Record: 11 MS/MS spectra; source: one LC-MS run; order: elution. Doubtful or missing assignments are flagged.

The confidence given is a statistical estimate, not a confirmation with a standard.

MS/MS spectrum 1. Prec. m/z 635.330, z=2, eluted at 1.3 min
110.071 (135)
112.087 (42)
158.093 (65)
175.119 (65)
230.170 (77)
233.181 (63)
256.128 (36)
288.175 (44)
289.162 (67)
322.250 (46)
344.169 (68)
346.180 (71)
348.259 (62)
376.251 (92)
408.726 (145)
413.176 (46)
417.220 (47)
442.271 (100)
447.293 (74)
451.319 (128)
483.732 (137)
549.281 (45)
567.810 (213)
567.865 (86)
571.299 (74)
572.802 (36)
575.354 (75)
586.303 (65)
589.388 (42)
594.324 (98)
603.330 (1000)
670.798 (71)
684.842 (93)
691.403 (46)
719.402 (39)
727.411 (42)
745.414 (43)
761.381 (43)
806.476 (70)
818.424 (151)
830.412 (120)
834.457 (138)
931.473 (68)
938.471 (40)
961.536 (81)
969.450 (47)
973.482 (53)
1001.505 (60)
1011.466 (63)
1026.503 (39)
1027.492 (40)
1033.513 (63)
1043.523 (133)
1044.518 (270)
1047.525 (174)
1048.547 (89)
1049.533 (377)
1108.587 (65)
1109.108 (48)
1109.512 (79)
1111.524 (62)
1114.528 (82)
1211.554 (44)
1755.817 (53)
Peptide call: [TMTpro]-AAQSTAM[Oxidation]NR
Probability: 90%
Annotated peaks: 175.12: y1, 289.16: y2, 376.25: b1, 447.29: b2, 575.35: b3, 834.46: b6, 158.09: y1-17, 830.41: y8-64, 745.41: b5-18, 348.26: a1, 603.33: p-64^2+, 112.09: imm R-17

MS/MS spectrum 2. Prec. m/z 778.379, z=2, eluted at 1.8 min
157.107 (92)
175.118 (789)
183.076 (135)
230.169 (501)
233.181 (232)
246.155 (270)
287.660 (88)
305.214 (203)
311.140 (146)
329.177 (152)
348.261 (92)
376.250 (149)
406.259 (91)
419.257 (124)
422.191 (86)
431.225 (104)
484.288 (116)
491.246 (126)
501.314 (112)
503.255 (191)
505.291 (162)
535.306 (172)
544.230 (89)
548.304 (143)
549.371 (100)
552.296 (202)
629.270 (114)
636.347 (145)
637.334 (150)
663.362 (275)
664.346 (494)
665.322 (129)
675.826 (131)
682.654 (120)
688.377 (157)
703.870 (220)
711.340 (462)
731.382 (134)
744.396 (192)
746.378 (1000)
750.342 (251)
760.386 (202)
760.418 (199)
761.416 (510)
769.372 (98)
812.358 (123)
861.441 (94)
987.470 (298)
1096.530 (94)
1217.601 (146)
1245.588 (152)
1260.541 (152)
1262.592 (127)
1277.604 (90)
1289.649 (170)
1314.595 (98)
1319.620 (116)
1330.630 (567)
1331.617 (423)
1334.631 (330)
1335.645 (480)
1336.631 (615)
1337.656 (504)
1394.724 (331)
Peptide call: [TMTpro]-AEC[Carbamidomethyl]M[Oxidation]LQQAER
Probability: 90%
Annotated peaks: 175.12: y1, 503.26: y4, 744.40: y6, 376.25: b1, 505.29: b2, 665.32: b3, 812.36: b4, 157.11: y1-18, 987.47: y8-64, 861.44: b5-64, 746.38: p-64^2+, 769.37: p-18^2+, 305.21: whole tag

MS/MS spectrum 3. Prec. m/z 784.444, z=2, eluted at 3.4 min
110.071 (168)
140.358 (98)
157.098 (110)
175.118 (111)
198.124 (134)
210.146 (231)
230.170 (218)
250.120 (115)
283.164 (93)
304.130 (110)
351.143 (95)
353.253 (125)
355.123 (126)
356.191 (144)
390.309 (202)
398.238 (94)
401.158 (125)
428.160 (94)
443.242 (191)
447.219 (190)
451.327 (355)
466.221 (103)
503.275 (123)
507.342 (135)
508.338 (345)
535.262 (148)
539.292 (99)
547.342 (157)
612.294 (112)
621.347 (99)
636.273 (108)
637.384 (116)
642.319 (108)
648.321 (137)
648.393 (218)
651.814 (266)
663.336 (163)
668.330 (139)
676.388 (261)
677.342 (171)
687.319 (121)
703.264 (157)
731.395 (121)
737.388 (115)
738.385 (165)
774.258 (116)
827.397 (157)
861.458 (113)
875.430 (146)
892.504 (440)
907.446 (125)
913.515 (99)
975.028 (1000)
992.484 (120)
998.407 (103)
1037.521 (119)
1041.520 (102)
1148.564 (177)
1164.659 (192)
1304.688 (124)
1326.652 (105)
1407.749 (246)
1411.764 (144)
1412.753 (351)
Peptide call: [TMTpro]-LEEPGTEGK[TMTpro]
Probability: 95%
Annotated peaks: 451.33: y1, 508.34: y2, 637.38: y3, 892.50: y6, 547.34: b2, 676.39: b3, 390.31: a1, 648.39: a3

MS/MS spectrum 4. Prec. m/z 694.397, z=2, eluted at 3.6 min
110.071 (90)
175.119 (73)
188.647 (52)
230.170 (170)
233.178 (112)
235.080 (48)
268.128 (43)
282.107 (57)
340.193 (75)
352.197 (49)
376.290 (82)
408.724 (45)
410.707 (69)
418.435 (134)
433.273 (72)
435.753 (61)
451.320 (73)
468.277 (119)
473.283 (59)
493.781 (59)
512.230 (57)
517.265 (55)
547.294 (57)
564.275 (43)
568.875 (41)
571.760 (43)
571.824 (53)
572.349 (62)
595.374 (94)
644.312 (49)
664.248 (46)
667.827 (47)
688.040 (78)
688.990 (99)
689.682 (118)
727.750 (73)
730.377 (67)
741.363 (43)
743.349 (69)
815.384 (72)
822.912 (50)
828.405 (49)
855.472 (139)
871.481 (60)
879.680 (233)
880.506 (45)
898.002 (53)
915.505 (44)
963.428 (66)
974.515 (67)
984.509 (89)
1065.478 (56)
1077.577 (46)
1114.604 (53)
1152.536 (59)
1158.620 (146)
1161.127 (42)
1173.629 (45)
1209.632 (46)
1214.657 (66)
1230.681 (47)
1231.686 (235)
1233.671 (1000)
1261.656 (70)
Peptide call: [TMTpro]-VEGPEVAAGVR
Probability: 90%
Annotated peaks: 175.12: y1, 473.28: y5, 572.35: y6, 855.47: y9, 984.51: y10, 915.51: b6, 1114.60: b9, 376.29: a1

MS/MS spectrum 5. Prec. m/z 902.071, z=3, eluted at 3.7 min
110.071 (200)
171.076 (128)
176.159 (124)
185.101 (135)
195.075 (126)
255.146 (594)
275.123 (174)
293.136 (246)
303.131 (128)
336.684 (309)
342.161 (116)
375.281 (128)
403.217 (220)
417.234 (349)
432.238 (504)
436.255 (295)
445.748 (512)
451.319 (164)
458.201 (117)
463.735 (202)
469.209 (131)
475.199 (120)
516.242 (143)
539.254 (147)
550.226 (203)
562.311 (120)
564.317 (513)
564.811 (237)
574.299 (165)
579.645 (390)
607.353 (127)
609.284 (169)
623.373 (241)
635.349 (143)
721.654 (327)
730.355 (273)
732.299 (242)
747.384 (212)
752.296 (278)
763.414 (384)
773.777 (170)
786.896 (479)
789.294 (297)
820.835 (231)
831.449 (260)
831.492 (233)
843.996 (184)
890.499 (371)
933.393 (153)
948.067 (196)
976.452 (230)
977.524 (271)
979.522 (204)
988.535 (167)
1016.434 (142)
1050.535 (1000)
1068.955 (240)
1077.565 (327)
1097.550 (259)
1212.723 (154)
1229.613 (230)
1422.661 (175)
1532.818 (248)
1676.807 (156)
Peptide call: [TMTpro]-MQAQM[Oxidation]QMQMQGGDGDGGALGHHV
Probability: 45%
Other candidates: [TMTpro]-MQAQMQM[Oxidation]QMQGGDGDGGALGHHV [25%]; [TMTpro]-MQAQMQMQM[Oxidation]QGGDGDGGALGHHV [20%]
The fragments leave the site open.
Annotated peaks (best match): 255.15: y2, 562.31: y5, 747.38: y8, 436.26: b1, 564.32: b2, 635.35: b3, 763.41: b4, 1016.43: y11-18, 607.35: a3, 110.07: imm H

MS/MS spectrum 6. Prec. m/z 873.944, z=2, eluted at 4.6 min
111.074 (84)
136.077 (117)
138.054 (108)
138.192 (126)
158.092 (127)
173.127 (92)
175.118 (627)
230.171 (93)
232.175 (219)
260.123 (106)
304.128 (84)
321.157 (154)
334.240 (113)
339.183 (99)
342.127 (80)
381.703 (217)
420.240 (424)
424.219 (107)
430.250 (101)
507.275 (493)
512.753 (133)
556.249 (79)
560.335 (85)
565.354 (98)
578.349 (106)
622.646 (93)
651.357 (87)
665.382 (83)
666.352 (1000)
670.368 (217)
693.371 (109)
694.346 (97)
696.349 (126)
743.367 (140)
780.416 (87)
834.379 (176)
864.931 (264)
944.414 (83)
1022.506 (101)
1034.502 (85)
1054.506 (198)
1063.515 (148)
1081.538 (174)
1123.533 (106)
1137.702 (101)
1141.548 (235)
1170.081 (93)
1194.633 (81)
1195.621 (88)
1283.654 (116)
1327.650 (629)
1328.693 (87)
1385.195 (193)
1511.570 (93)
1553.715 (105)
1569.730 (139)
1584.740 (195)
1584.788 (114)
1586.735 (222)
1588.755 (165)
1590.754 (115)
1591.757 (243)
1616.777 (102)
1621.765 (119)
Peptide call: [TMTpro]-DSVSSVSDISQYR
Probability: 99%
Annotated peaks: 175.12: y1, 666.35: y5, 1054.51: y9, 1141.55: y10, 1327.65: y12, 420.24: b1, 507.28: b2, 693.37: b4, 780.42: b5, 1081.54: b8, 1194.63: b9, 158.09: y1-17, 321.16: y2-17, 1123.53: y10-18, 1063.52: b8-18, 578.35: a3, 665.38: a4, 864.93: p-18^2+, 136.08: imm Y

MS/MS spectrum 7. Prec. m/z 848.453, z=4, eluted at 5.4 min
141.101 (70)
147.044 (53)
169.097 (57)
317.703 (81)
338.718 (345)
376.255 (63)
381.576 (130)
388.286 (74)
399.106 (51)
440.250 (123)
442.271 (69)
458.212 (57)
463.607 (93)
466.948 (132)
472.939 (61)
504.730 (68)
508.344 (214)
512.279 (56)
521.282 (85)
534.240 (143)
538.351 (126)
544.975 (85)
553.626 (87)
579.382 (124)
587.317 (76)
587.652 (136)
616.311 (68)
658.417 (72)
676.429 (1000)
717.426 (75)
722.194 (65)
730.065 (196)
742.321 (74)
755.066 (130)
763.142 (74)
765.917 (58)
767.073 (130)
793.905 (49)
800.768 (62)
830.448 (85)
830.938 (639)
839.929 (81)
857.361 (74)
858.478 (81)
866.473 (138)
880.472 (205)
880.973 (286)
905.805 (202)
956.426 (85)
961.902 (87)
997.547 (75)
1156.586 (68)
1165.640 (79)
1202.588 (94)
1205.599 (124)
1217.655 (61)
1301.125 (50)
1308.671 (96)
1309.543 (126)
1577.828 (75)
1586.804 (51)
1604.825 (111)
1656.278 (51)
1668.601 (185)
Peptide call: [TMTpro]-AEHQDK[TMTpro]VDEVPGLSGQSDDVPAGK[TMTpro]
Probability: 90%
Annotated peaks: 508.34: y2, 579.38: y3, 676.43: y4, 338.72: y4^2+, 376.26: b1, 472.94: b7^3+, 830.94: b9^2+, 880.47: b10^2+, 587.32: b10^3+, 767.07: b16^3+, 905.81: b20^3+, 658.42: y4-18, 587.65: b10^3+ M+1, 880.97: b10^2+ M+1

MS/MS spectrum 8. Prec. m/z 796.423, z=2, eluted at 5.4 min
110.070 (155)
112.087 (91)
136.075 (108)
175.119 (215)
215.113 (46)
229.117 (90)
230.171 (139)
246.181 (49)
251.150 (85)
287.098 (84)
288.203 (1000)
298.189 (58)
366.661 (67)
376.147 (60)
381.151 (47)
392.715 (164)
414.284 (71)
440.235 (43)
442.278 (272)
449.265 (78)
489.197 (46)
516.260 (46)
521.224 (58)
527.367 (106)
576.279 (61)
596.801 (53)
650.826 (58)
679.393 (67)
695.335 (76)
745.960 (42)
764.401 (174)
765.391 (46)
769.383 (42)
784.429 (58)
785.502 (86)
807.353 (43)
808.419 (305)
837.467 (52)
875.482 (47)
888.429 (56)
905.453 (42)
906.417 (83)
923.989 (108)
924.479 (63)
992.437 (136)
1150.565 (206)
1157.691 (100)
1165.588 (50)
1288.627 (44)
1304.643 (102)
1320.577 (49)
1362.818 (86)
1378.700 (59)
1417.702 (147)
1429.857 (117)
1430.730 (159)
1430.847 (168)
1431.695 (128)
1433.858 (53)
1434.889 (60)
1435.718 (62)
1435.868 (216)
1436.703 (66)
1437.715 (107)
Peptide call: [TMTpro]-HINDLYEDLR
Probability: 98%
Annotated peaks: 175.12: y1, 288.20: y2, 695.34: y5, 808.42: y6, 1150.57: y9, 442.28: b1, 784.43: b4, 449.27: b5^2+, 1304.64: b8, 906.42: y7-17, 527.37: a2, 229.12: DL internal, 521.22: DLYE internal, 110.07: imm H, 112.09: imm R-17, 136.08: imm Y

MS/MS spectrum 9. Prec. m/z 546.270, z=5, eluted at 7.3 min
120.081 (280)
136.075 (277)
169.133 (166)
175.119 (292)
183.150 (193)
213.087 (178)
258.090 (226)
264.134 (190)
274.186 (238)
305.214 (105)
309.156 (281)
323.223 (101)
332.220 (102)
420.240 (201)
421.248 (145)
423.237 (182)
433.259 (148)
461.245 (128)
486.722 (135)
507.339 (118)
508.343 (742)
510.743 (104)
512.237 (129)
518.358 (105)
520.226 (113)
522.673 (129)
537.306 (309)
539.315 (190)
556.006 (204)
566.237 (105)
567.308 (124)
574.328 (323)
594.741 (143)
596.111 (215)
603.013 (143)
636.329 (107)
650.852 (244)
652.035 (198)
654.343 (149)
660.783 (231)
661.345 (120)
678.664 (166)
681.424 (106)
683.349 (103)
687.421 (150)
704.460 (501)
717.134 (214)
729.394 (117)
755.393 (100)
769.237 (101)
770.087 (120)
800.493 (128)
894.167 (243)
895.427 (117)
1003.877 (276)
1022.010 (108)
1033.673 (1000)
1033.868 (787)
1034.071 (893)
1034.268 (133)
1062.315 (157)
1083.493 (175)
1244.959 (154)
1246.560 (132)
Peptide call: [TMTpro]-DFSEDQGYPDPPNPC[Carbamidomethyl]PVGK[TMTpro]
Probability: 90%
Annotated peaks: 508.34: y2, 704.46: y4, 420.24: b1, 567.31: b2, 654.34: b3, 1083.49: b7, 1246.56: b8, 636.33: b3-18, 539.32: a2, 309.16: PPN internal, 566.24: PPNPC[Carbamidomethyl] internal, 120.08: imm F, 136.08: imm Y, 305.21: whole tag

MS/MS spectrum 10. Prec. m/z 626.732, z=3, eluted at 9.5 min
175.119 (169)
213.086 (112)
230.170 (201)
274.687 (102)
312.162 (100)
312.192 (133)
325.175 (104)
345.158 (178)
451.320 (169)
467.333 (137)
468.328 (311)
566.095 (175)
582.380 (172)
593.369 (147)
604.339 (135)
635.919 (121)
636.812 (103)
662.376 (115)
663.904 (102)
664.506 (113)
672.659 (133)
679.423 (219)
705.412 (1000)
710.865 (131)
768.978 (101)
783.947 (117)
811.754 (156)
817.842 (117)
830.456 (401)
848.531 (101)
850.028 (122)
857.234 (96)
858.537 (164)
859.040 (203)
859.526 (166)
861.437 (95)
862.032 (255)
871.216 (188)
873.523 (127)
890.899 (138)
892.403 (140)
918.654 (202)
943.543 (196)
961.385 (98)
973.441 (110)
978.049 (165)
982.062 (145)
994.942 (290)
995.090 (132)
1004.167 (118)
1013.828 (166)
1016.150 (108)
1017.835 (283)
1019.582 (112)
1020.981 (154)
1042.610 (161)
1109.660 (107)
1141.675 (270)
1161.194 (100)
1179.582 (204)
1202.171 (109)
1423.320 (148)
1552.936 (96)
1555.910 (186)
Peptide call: [TMTpro]-K[TMTpro]VVLPTLAC[Carbamidomethyl]LR
Probability: 90%
Annotated peaks: 175.12: y1, 830.46: y7, 943.54: y8, 1042.61: y9, 1141.68: y10, 468.33: b3^2+

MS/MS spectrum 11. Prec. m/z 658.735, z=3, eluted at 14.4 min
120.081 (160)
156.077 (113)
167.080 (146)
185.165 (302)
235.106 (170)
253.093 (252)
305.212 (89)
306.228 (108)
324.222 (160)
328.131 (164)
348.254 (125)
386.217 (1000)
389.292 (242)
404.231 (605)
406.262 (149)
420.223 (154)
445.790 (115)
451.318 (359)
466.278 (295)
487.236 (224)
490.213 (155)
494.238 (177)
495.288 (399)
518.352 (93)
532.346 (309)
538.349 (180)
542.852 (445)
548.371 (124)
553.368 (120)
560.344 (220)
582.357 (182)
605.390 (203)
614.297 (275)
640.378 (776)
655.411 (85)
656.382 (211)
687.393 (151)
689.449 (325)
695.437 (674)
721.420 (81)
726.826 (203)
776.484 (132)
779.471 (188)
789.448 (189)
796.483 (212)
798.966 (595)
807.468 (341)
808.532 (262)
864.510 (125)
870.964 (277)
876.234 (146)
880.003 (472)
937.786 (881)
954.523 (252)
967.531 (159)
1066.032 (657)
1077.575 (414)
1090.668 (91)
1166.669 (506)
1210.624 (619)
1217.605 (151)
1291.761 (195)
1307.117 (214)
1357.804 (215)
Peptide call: [TMTpro]-ITNSSFVLIPFK[TMTpro]
Probability: 90%
Annotated peaks: 451.32: y1, 695.44: y3, 808.53: y4, 807.47: b5, 954.52: b6, 1166.67: b8, 789.45: b5-18, 605.39: a3, 120.08: imm F, 305.21: whole tag

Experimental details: The sample was taken from Homo sapiens. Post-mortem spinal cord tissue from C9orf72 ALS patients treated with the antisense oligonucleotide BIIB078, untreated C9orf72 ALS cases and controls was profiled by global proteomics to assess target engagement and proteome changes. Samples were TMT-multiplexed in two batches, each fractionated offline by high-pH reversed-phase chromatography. The sample: run type: fraction series; material: spinal cord tissue; extract: high-pH reversed-phase peptide fraction; fraction: 54. Proteolysis: trypsin. Instrument: Orbitrap Astral; fragmentation: HCD.